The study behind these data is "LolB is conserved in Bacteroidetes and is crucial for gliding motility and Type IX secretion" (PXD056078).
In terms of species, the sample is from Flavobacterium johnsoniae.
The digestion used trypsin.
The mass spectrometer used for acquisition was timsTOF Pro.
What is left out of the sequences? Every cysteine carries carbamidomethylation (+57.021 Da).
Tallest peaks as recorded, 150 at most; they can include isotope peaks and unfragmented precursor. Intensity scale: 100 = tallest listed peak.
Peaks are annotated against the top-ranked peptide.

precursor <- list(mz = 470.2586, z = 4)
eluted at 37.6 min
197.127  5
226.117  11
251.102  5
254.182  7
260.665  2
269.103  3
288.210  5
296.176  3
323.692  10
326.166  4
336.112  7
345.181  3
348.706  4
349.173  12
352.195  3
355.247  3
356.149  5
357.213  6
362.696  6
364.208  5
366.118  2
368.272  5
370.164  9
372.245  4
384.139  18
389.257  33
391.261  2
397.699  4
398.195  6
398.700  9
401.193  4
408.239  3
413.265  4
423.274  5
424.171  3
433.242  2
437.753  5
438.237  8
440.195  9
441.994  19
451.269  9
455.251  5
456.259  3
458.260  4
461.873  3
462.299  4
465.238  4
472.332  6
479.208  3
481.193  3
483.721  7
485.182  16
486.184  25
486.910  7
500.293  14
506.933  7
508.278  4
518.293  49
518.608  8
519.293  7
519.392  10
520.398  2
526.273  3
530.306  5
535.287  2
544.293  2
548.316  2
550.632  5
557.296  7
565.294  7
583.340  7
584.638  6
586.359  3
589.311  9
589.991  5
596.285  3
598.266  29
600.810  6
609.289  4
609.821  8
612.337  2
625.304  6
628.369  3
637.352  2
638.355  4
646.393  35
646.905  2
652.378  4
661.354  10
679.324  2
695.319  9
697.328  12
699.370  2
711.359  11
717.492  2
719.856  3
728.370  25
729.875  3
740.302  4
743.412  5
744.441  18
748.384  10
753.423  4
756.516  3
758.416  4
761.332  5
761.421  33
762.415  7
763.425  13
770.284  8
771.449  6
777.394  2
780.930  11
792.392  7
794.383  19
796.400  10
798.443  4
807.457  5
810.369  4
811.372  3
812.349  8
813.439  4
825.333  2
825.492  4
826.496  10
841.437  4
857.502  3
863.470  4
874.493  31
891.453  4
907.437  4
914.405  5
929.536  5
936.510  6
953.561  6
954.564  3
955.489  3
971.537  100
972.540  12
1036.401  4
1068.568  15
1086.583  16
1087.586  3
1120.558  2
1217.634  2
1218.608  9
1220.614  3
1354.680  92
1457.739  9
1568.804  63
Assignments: 197.13 (internal PV), 323.69 (y5++), 352.20 (internal LTH), 357.21 (internal LDK), 389.26 (y3), 437.75 (y7++), 451.27 (internal VLTH), 485.18 (internal THMD), 518.29 (y4), 519.29 (y4 13C), 535.29 (y9-NH3++), 548.32 (internal PVLTH), 600.81 (y10-NH3++), 628.37 (y5-H2O), 646.39 (y5), 719.86 (y12-NH3++), 728.37 (y12++), 743.41 (y6-H2O), 761.42 (y6), 874.49 (y7), 971.54 (y8), 972.54 (y8 13C), 1068.57 (y9-H2O), 1086.58 (y9), 1087.59 (y9 13C), 1217.63 (y10), 1354.68 (y11), 1568.80 (y13)
Hits:
- LPVLTHMDPLDKETLR (confident, 99%)
Modifications: none
Monoisotopic mass: 1877.0081 Da
Mass error: -1.5 ppm
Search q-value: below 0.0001
Protein's organism: Flavobacterium johnsoniae
Precursor neutral mass: 1877.005 Da
Stretches of unproven order: L1-V3, T14-R16